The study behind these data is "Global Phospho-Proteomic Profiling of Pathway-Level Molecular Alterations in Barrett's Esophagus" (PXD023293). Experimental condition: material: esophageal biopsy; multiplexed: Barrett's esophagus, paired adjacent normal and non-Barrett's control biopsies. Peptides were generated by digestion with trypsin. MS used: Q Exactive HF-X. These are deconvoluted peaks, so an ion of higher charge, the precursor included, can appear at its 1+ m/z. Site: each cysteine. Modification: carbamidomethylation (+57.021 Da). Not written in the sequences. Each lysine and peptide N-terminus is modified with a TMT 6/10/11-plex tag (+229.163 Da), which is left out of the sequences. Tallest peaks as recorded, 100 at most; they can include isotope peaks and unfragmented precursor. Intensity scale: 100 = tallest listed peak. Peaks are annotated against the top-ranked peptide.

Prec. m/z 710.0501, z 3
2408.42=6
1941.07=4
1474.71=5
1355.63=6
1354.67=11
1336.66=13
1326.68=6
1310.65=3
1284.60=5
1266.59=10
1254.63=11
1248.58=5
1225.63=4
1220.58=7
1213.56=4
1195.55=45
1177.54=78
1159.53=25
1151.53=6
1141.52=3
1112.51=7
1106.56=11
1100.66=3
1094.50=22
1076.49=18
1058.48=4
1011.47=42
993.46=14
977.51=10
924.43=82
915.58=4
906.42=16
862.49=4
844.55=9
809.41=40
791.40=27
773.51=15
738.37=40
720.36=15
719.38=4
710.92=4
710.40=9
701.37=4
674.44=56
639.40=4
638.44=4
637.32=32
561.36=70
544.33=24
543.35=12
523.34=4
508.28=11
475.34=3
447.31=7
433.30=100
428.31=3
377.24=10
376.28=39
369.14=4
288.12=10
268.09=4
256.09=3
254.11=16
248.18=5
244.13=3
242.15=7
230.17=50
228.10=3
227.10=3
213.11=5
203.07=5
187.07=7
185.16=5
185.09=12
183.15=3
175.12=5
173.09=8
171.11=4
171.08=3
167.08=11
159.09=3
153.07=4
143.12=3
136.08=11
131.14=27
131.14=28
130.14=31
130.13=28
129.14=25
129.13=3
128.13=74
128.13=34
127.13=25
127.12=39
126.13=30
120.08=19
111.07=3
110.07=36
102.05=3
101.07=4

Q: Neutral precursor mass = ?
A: It comes to 2127.128 Da, via (m/z − 1.00728) × 3.

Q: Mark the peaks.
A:
- y1, 376.28
- y2, 433.30
- y3, 561.36
- y4, 674.44
- y5, 773.51
- y6, 844.55
- y7, 915.58
- b1, 377.24
- b2, 508.28
- b3, 637.32
- b4, 738.37
- b5, 809.41
- b6, 924.43
- b7, 1011.47
- b8, 1112.51
- b9, 1213.56
- b10, 1284.60
- b11, 1355.63
- y3-H2O, 543.35
- y3-NH3, 544.33
- y9-NH3, 1100.66
- b4-H2O, 720.36
- b5-H2O, 791.40
- b6-H2O, 906.42
- b7-H2O, 993.46
- b8-H2O, 1094.50
- b9-H2O, 1195.55
- b10-H2O, 1266.59
- int. AV-CO, 143.12
- int. AV, 171.11
- int. TA, 173.09
- int. AD, 187.07
- int. DS, 203.07
- int. LQ, 242.15
- int. TAA, 244.13
- int. TAD, 288.12
- Q immonium, 101.07
- E immonium, 102.05
- F immonium, 120.08
- intact tag, 230.17
- reporter, 126.13
- reporter, 127.12
- reporter, 127.13
- reporter, 128.13
- reporter, 128.13
- reporter, 129.13
- reporter, 129.14
- reporter, 130.13
- reporter, 130.14
- reporter, 131.14
- reporter, 131.14

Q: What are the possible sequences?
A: {"FMETADSTTAAVLQGK": "99%"}

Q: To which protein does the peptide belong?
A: Microtubule-actin cross-linking factor 1, isoforms 1/2/3/4/5 (MACF1, Q9UPN3), residues 4179 to 4194.

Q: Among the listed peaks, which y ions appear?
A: y1, y2, y3, y4, y5, y6 and y7.